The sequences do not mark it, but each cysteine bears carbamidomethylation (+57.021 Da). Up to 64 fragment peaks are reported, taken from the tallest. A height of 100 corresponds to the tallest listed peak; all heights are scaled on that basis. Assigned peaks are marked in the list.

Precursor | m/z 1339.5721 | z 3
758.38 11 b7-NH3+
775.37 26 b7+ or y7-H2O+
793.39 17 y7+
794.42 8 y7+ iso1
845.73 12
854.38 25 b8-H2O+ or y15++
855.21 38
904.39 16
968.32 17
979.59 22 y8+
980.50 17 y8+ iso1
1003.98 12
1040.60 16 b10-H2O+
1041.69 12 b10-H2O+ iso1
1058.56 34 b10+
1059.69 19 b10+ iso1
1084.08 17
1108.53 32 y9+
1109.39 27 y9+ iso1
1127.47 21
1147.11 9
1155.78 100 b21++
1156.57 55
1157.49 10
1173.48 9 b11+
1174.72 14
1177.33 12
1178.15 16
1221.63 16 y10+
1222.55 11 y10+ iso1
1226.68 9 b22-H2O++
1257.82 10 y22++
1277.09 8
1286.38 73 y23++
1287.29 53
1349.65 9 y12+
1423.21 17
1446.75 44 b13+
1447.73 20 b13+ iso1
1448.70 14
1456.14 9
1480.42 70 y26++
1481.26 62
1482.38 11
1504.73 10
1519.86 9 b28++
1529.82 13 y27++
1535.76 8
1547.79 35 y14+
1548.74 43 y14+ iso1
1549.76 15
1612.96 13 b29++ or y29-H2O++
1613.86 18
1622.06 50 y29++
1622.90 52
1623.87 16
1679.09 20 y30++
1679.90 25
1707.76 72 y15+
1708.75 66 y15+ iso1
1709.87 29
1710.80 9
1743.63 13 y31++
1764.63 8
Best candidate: VATPYENPSVDCIGCTSCAQVCPTGAIEWSEDGETR
Conf.: confident, 99%
PTMs: only the fixed ones
Elemental formula: C165H254N46O63S4
Theoretical neutral mass: 4015.6969 Da
Precursor mass error: -0.6 ppm

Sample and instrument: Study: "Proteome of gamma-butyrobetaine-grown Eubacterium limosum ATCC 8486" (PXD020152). The sample was taken from Eubacterium limosum. Proteome of Eubacterium limosum grown on gamma-butyrobetaine to identify enzymes for its demethylation. Four biological replicate cultures were analyzed; comparison to lactate-grown cells comes from earlier datasets. Enzymatic digestion was performed using trypsin. Spectrometer: Orbitrap Fusion. Fragment tolerance: 0.5 m/z.